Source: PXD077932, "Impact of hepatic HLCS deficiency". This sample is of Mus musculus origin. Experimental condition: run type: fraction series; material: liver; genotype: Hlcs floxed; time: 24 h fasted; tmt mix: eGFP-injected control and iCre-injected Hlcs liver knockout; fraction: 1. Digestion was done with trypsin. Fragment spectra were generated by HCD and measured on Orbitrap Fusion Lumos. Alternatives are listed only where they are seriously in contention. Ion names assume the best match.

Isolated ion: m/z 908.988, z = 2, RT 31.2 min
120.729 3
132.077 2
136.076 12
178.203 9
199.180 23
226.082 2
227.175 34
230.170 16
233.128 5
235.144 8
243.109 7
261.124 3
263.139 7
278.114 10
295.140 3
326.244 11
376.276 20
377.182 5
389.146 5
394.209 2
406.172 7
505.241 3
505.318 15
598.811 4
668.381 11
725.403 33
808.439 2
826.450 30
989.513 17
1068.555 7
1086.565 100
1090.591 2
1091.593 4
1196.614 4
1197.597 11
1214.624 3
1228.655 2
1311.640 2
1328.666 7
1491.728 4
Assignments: y1 at 376.276, y2 at 505.318, y3 at 668.381, y4 at 725.403, y5 at 826.450, y6 at 989.513, y7 at 1086.565, y8 at 1214.624, y9 at 1328.666, y10 at 1491.728, b2 at 227.175, b3 at 326.244, y5-H2O at 808.439, y7-H2O at 1068.555, y8-H2O at 1196.614, y8-NH3 at 1197.597, y8-H2O++ at 598.811, y9-NH3 at 1311.640, a2 at 199.180, internal-PY-CO at 233.128, internal-VY-CO at 235.144, internal-NQ at 243.109, internal-PY at 261.124, internal-VY at 263.139, internal-YN at 278.114, internal-VYN at 377.182, internal-YNQ at 406.172, internal-VYNQ at 505.241, imm. Y at 136.076, whole tag at 230.170
First choice: IIVYNQPYTGYEK[+229.1629]
Match probability: 99%
Mods: a TMT 6/10/11-plex tag on K13
Chemical formula: C83[13C]4H130N17[15N]O24
Calculated mass: 1815.9610 Da
Explained intensity: 92%
Cleavages seen: 11 of 12
Source protein: Carboxypeptidase Q (Cpq, Q9WVJ3)
Taxon: Mus musculus
Neutral mass: 1815.961 Da
Residues the ladder does not order: none